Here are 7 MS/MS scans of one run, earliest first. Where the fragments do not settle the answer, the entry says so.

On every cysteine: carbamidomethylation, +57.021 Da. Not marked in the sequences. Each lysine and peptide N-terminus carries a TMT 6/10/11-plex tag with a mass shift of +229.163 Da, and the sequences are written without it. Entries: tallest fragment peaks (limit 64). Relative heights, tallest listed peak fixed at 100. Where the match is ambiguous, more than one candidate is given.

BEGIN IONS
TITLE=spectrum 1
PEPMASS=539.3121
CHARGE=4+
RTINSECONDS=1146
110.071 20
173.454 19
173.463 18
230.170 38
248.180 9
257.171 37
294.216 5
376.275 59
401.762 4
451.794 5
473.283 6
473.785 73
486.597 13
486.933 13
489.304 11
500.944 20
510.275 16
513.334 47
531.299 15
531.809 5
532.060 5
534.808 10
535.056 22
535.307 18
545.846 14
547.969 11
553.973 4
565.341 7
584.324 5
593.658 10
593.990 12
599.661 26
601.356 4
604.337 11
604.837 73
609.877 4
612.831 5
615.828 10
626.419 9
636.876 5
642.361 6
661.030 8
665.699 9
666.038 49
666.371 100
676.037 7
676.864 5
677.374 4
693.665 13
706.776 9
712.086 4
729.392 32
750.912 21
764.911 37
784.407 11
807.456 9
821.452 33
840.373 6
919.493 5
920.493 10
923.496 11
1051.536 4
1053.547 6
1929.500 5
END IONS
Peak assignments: 376.275 = y(1); 513.334 = y(2); 230.170 = whole tag; 764.911 = b(9)++; 257.171 = y(2)++; 821.452 = b(10)++; 729.392 = b(8)++; 535.056 = prec-NH3++++; 110.071 = imm H; 535.307 = prec-NH3++++ 13C; 531.299 = y(7)++; 593.990 = b(11)+++ 13C; 784.407 = y(11)++; 615.828 = b(6)++; 534.808 = prec-H2O++++; 593.658 = b(11)+++; 626.419 = y(3); 294.216 = b(1)++; 612.831 = y(8)++; 676.864 = y(9)++; 401.762 = b(3)++
Putative IDs:
- KSQQYDLNALHK and a sodium ion in place of a proton (+21.982 Da), position not fixed by the fragments, fairly confident, 90%
Neutral mass: 2153.219 Da

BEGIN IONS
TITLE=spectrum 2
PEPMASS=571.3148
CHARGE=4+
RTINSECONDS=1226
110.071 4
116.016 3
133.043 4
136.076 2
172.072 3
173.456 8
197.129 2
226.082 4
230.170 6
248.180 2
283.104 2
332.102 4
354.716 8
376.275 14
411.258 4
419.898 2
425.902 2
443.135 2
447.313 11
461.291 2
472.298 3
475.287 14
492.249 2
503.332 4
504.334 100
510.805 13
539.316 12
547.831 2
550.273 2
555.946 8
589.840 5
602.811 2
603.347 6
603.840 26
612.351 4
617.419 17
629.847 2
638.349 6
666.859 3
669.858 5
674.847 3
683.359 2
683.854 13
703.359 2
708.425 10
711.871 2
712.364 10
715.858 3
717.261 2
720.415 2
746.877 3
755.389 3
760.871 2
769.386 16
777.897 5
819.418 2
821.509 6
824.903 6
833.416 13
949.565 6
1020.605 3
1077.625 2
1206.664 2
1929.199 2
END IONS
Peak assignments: 504.334 = y(3); 617.419 = y(4); 769.386 = b(12)++; 475.287 = b(6)++; 376.275 = y(1); 833.416 = b(13)++; 510.805 = b(7)++; 539.316 = b(8)++; 447.313 = y(2); 708.425 = b(4); 354.716 = b(4)++; 821.509 = b(5); 603.347 = b(9)++; 949.565 = b(6); 824.903 = b(13)-NH3++; 230.170 = whole tag; 411.258 = b(5)++; 133.043 = imm C(cam); 110.071 = imm H; 1020.605 = b(7); 674.847 = b(10)-NH3++; 472.298 = b(2); 760.871 = b(12)-NH3++; 711.871 = b(11)++; 683.359 = b(10)++; 703.359 = b(11)-NH3++; 1077.625 = b(8)
Putative IDs:
- EIVHIQAGQCGN(deam)QIGAK, tentative, 40%
- EIVHIQAGQ(deam)CGNQIGAK, doubtful, 25%
- EIVHLQAGQ(deam)CGNQIGAK, doubtful, 25%
Neutral mass: 2281.230 Da

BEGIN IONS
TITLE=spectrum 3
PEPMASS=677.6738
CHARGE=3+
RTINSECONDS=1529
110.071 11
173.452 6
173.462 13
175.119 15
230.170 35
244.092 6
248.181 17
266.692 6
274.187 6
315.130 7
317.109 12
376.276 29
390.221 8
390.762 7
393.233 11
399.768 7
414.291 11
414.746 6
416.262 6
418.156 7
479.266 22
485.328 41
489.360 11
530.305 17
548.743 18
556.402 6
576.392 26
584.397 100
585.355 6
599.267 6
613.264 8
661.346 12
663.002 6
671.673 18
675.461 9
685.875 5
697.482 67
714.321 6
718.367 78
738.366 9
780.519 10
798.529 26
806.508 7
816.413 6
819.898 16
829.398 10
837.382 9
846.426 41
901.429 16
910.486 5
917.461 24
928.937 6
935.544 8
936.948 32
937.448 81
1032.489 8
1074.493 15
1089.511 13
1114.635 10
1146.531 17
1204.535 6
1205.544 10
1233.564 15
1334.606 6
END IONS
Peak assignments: 230.170 = whole tag; 376.276 = y(1); 576.392 = y(3); 479.266 = y(6)++; 671.673 = prec-H2O+++; 819.898 = y(13)++; 1074.493 = b(8); 489.360 = y(2); 393.233 = b(1); 675.461 = y(4); 738.366 = y(12)++; 806.508 = y(5)
Putative IDs:
- YYTSASGDEMVSLK + a sodium ion in place of a proton (+21.982 Da) (site open), fairly confident, 90%
Protein: Heat shock protein HSP 90-alpha (HSP90AA1, P07900) | Position in protein: 465-478 | Neutral mass: 2030.000 Da

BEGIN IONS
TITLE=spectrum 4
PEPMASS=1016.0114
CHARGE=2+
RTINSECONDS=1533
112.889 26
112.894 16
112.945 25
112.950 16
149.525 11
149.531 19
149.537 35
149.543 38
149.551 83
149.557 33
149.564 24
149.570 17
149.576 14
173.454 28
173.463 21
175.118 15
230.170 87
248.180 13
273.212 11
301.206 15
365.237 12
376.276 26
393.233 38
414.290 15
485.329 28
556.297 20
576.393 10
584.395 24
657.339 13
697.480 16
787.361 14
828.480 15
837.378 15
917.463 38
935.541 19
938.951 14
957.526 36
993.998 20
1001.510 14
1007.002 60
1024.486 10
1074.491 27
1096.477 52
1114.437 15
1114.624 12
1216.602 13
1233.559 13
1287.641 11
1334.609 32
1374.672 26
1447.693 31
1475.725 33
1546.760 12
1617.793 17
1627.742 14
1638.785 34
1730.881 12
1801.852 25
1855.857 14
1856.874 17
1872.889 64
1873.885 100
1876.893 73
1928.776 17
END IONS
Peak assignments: 230.170 = whole tag; 1007.002 = prec-H2O++; 1096.477 = b(8); 393.233 = b(1); 1638.785 = y(13); 1475.725 = y(12); 376.276 = y(1); 1374.672 = y(11); 556.297 = b(2); 935.541 = y(6); 1216.602 = y(9); 657.339 = b(3); 365.237 = a(1); 1287.641 = y(10); 576.393 = y(3)
Putative IDs:
- YYTSASGDEMVSLK and a sodium ion in place of a proton (+21.982 Da), position not fixed by the fragments, fairly confident, 90%
Protein: Heat shock protein HSP 90-alpha (HSP90AA1, P07900) | Position in protein: 465-478 | Neutral mass: 2030.008 Da

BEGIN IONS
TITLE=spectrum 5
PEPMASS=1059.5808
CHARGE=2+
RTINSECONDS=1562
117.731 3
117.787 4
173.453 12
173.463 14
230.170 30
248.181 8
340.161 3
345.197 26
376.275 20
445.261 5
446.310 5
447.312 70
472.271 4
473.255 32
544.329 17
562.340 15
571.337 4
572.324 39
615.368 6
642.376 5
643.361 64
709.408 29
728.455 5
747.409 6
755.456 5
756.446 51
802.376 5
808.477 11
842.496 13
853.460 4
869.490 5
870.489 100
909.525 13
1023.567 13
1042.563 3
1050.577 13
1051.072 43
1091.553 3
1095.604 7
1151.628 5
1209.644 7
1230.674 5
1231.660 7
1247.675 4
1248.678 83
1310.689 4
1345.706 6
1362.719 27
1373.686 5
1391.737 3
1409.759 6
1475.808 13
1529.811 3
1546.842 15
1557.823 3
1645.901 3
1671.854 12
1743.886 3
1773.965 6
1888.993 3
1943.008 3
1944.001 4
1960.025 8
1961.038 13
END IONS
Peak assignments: 870.489 = b(6); 1248.678 = y(9); 447.312 = y(2); 643.361 = b(4); 756.446 = b(5); 1051.072 = prec-NH3++; 572.324 = b(3); 473.255 = b(2); 230.170 = whole tag; 709.408 = y(4); 1362.719 = y(10); 345.197 = b(1); 376.275 = y(1); 544.329 = a(3); 1546.842 = y(12); 562.340 = y(3); 1023.567 = y(7); 842.496 = a(6); 1050.577 = prec-H2O++; 1475.808 = y(11); 909.525 = y(6); 1671.854 = b(13); 808.477 = y(5); 1231.660 = y(9)-NH3; 1095.604 = b(8); 1209.644 = b(9); 1409.759 = b(11); 615.368 = a(4); 1773.965 = y(14); 1345.706 = y(10)-NH3; 445.261 = a(2); 1151.628 = y(8); 728.455 = a(5); 1230.674 = y(9)-H2O; 1310.689 = b(10); 853.460 = b(6)-NH3; 1645.901 = y(13); 1529.811 = y(12)-NH3; 1391.737 = b(11)-H2O; 340.161 = NPQ internal
Putative IDs:
- N(deam)QVALNPQNTVFDAK, confident, 99%
Formula: C88[13C]8H154N22[15N]2O29 | Bond coverage: 14 of 14 | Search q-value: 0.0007 | Protein: Heat shock 70 kDa protein 1A (HSPA1A, P0DMV8) | Position in protein: 57-71 | Neutral mass: 2117.147 Da | Order not shown by the fragments: none

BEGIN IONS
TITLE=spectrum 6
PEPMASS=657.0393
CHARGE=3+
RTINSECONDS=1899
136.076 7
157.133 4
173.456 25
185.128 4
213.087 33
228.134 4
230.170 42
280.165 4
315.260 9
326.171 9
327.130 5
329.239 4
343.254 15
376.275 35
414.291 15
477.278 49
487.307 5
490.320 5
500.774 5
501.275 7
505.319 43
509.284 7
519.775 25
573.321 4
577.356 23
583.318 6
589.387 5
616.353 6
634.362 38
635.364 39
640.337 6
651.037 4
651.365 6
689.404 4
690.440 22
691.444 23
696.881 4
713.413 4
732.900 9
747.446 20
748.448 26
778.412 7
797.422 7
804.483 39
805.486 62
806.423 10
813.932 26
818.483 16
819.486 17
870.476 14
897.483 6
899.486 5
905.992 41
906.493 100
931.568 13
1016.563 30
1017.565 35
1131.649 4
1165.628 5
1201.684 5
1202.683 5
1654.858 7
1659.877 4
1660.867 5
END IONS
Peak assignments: 505.319 = y(2); 230.170 = whole tag; 804.483 = b(5); 634.362 = y(3); 376.275 = y(1); 813.932 = y(12)++; 577.356 = b(3); 690.440 = b(4); 747.446 = y(4); 819.486 = y(5) 13C; 818.483 = y(5); 343.254 = b(1); 414.291 = b(2); 931.568 = y(6); 315.260 = a(1); 136.076 = imm Y; 778.412 = y(11)++; 616.353 = y(3)-H2O; 640.337 = y(9)++; 651.365 = prec-NH3+++; 583.318 = y(8)++; 1165.628 = y(8); 487.307 = y(2)-H2O; 651.037 = prec-H2O+++; 696.881 = y(10)++
Putative IDs:
- LAYINPDLALEEK and a sodium ion in place of a proton (+21.982 Da), position not fixed by the fragments, fairly confident, 90%
Protein: Stress-induced-phosphoprotein 1 (STIP1, P31948) | Position in protein: 352-364 | Neutral mass: 1968.096 Da

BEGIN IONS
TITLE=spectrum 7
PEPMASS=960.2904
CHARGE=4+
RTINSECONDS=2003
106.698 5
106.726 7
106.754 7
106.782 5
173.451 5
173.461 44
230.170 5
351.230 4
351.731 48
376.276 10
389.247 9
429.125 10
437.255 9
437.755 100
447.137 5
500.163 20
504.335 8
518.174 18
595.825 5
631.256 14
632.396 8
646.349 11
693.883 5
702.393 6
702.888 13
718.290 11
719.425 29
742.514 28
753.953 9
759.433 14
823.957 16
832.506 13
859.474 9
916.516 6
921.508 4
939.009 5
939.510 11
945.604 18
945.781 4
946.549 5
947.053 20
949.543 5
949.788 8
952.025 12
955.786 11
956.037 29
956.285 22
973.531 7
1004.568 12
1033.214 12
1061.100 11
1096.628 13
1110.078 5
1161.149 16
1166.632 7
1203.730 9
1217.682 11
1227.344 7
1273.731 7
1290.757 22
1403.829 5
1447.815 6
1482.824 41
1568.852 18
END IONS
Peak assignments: 437.755 = b(4)++; 351.731 = b(2)++; 1482.824 = y(25)++; 956.037 = prec-NH3++++; 742.514 = y(4); 956.285 = prec-NH3++++ 13C; 947.053 = y(14)++; 1568.852 = y(27)++; 823.957 = b(12)++; 1161.149 = y(18)++; 759.433 = b(11)++; 702.888 = b(10)++; 1096.628 = y(17)++; 1004.568 = y(15)++; 646.349 = b(9)++; 1061.100 = y(16)++; 1217.682 = y(19)++; 955.786 = prec-H2O++++; 859.474 = b(13)++; 753.953 = y(11)++; 1166.632 = b(18)++; 973.531 = b(15)++; 595.825 = b(8)++; 230.170 = whole tag; 693.883 = b(10)-H2O++; 1110.078 = b(17)++
Putative IDs:
- KDGN(deam)ASGTTLLEALDCILPPTRPTDKPLR, fairly confident, 90%
Formula: C159[13C]12H288N41[15N]3O52S | Bond coverage: 13 of 28 | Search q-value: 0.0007 | Neutral mass: 3837.132 Da | Order not shown by the fragments: K1-D2, G3-N4, A5-T8, C16-I17, P19-D25, K26-R29

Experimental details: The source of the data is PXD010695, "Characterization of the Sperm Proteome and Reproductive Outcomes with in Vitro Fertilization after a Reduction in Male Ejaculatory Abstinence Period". The sample was sourced from Homo sapiens. Recorded for this sample: material: sperm from semen; clinical group: normal. Proteolysis: trypsin. The spectra come from Orbitrap Fusion, and fragmentation was by HCD.